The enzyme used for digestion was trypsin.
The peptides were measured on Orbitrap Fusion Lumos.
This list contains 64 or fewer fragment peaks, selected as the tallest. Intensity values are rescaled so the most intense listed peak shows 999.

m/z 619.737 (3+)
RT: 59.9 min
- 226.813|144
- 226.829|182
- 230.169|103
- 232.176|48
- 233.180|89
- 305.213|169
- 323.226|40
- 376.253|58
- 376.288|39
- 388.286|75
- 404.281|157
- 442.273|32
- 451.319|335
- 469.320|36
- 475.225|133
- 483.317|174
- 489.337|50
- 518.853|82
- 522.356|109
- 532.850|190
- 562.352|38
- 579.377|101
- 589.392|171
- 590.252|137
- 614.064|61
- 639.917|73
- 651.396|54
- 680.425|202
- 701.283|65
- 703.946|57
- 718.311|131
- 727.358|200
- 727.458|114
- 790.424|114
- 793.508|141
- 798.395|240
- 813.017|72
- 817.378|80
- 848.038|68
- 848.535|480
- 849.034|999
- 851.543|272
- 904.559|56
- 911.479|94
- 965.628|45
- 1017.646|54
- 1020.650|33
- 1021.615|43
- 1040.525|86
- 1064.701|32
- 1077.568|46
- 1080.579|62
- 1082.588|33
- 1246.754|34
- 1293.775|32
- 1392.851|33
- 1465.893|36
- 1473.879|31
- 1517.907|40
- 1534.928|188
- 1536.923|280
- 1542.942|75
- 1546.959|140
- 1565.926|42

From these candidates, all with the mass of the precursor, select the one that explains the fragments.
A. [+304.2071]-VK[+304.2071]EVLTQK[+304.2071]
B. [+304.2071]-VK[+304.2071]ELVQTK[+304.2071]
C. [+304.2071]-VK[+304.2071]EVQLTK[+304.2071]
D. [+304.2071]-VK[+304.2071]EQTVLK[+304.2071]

[+304.2071]-VK[+304.2071]EVLTQK[+304.2071], labeled A.

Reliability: near certain
Assignments: y1 at 451.319 | y2 at 579.377 | y3 at 680.425 | y4 at 793.508 | y6 at 1021.615 | y7++ at 727.458 | b1 at 404.281 | b3 at 965.628 | b3++ at 483.317 | b4 at 1064.701 | b4++ at 532.850 | b5++ at 589.392 | b6++ at 639.917 | b7++ at 703.946 | y2-NH3 at 562.352 | a1 at 376.288 | precursor-NH3+++ at 614.064 | cleaved tag at 305.213